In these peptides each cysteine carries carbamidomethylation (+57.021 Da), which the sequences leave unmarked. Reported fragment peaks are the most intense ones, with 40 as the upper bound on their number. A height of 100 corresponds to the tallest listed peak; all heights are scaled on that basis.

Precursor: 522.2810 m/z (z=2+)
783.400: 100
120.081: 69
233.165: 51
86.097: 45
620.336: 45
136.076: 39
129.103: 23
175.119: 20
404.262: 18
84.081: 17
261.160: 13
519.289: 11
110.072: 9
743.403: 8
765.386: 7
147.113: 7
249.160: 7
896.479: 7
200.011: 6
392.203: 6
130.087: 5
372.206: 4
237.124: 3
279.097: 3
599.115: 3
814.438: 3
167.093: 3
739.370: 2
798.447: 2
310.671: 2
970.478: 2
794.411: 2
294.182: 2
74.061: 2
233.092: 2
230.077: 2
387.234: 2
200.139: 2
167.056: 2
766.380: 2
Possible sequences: {"FLYTDTKR": "confident, 99%"}
PTMs: none
Precursor mass error: +2.6 ppm
Explained intensity: 82%
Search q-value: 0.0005
Observed mass: 1042.547 Da
Order not shown by the fragments: T6-K7
Marked peaks: y6 at 783.400, imm. F at 120.081, a2 at 233.165, imm. L/I at 86.097, y5 at 620.336, imm. Y at 136.076, y1 at 175.119, y3 at 404.262, imm. K-NH3 at 84.081, b2 at 261.160, y4 at 519.289, y6-H2O at 765.386, y7 at 896.479, y6(2+) at 392.203, y5(2+) at 310.671, imm. T at 74.061, y3-NH3 at 387.234, y6-NH3 at 766.380

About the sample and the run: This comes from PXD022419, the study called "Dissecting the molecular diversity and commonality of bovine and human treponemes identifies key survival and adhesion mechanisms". Digestion was done with trypsin. Instrument of acquisition: Q Exactive.